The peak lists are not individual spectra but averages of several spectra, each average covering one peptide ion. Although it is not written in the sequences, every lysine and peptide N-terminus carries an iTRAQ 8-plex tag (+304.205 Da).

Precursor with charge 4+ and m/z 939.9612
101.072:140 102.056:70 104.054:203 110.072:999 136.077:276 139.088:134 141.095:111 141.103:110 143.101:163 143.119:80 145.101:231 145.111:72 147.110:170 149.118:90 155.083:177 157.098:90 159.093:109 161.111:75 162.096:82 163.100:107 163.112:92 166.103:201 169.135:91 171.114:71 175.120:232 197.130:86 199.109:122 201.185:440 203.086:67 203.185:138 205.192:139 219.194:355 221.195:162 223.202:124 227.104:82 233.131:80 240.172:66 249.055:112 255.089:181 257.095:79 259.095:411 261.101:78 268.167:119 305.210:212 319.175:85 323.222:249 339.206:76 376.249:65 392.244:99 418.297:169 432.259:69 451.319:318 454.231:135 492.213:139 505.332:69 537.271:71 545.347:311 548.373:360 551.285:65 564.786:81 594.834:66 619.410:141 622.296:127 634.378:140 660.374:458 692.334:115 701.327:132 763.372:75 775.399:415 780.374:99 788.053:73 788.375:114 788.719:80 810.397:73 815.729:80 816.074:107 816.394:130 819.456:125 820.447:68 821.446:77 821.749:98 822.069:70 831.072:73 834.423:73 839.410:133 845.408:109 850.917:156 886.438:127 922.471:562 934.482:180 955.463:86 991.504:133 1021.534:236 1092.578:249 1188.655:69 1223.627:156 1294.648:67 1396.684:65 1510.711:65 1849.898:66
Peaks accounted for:
175.120  y1
319.175  y3
432.259  y4
545.347  y5
660.374  y6
775.399  y7
922.471  y8
1021.534  y9
1092.578  y10
1223.627  y11
1294.648  y12
1510.711  y14
392.244  b1
505.332  b2
634.378  b3
819.456  b5
934.482  b6
991.504  b7
564.786  b8++
622.296  b9++
701.327  b11++
850.917  b13++
886.438  b14++
788.053  b20+++
821.749  b21+++
845.408  b22+++
839.410  y16-NH3++
692.334  b11-H2O++
143.119  int(GL-CO)
155.083  int(PG)
171.114  int(GL)
203.086  int(AM)
268.167  int(PGL)
339.206  int(PGLA)
454.231  int(PGLAD)
102.056  immonium E
104.054  immonium M
110.072  immonium H
159.093  immonium W
305.210  tag ion
788.375  b20+++ isotope
788.719  b20+++ 2nd isotope
820.447  b5 isotope
Possible sequences: {"SLEANN(deam)GHDGTWIAHPGLADTAMAVFN(deam)DILGSR": 0.95}
Elemental formula: C156[13C]7H250N45[15N]O54S
Calculated mass: 3755.8156 Da
Backbone bonds with an ion: 24 of 32
Protein: Malate synthase A (aceB, P08997)
Order not fixed by the main ion series: A4-N5, G10-T11, W12-I13, H15-A19, G31-S32

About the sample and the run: Species of origin: Escherichia coli. Fragmentation was carried out by HCD.